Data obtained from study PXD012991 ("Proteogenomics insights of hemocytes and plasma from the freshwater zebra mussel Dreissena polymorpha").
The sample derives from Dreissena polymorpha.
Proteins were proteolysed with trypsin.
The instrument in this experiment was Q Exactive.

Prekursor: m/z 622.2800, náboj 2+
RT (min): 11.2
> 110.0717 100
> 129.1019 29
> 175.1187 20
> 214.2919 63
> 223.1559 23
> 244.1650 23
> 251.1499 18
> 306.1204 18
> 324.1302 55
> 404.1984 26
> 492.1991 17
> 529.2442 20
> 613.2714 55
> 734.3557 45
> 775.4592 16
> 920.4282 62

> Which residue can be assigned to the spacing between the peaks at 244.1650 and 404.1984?
Spacing 160.0334 -> cysteine (C) with carbamidomethylation, residue mass 160.0306.

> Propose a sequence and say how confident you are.
EGHWSKDC[Carbamidomethyl]PK
P(correct): 99%

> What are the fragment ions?
ion	m/z
Imm-H	110.07
y1-H2O	129.10
y2	244.17
b3-H2O	306.12
b3	324.13
y3	404.20
b4-H2O	492.20
y8++	529.24
prec-H2O++	613.27
y6	734.36
y7	920.43